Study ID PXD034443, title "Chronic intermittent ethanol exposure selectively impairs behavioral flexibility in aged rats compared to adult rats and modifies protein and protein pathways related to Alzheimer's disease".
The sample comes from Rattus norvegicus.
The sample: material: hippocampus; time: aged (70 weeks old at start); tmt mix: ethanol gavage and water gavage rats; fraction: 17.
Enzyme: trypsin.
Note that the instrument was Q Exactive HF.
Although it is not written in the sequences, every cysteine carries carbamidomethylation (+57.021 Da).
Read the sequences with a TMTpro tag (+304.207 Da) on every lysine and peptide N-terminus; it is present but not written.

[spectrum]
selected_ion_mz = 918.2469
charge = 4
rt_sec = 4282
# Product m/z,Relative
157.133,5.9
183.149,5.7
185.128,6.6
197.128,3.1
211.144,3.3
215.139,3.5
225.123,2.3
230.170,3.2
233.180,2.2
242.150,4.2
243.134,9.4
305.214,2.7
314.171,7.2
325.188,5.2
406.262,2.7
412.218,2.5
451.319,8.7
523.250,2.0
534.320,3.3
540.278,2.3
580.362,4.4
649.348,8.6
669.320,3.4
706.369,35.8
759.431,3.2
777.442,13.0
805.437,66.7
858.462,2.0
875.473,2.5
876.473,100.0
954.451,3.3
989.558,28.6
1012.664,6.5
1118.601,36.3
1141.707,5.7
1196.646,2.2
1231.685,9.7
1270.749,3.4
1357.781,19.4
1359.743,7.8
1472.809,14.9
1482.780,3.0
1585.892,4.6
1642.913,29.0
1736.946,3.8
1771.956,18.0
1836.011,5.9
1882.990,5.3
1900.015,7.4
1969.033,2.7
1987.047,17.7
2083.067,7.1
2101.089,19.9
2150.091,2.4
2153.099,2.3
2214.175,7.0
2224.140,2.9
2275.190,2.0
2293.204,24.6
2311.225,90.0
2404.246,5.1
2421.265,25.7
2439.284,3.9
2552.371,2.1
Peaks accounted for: 451.319 = y1 +K, 580.362 = y2 +E, 1012.664 = y3 +K, 1141.707 = y4 +E, 1270.749 = y5 +E, 1357.781 = y6 +S, 1472.809 = y7 +D, 1585.892 = y8 +L, 1642.913 = y9 +G, 1771.956 = y10 +E, 1900.015 = y11 +Q, 1987.047 = y12 +S, 2101.089 = y13 +N, 2214.175 = y14 +L, 2311.225 = y15 +P, 2439.284 = y16 +Q, 2552.371 = y17 +I, 406.262 = b1 +T, 534.320 = b2 +Q, 649.348 = b3 +D, 706.369 = b4 +G, 805.437 = b5 +V, 876.473 = b6 +A, 989.558 = b7 +L, 1118.601 = b8 +E, 1231.685 = b9 +I, 1359.743 = b10 +Q, 1882.990 = y11-NH3, 1969.033 = y12-H2O, 2083.067 = y13-H2O, 2293.204 = y15-H2O, 2421.265 = y16-H2O, 858.462 = b6-H2O, 777.442 = a5, 157.133 = internal-AL-CO, 183.149 = internal-PL-CO, 185.128 = internal-AL, 211.144 = internal-PL, 215.139 = internal-LE-CO, 225.123 = internal-LE-H2O, 242.150 = internal-IQ, 243.134 = internal-LE, 314.171 = internal-ALE, 325.188 = internal-PLN, 412.218 = internal-PLNS, 540.278 = internal-PLNSQ, 669.320 = internal-PLNSQE, 305.214 = intact tag
Interpretation: TQDGVALEIQPLNSQEGLDSEEKEK
Certainty: 0.99
Not ruled out: n/a
PTMs: only the fixed ones
Elemental formula: C139[13C]21H264N34[15N]6O56
Precursor mass error: +0.5 ppm
Bonds covered: 24 of 24
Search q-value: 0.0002
Neutral mass: 3668.958 Da
Stretches of unproven order: none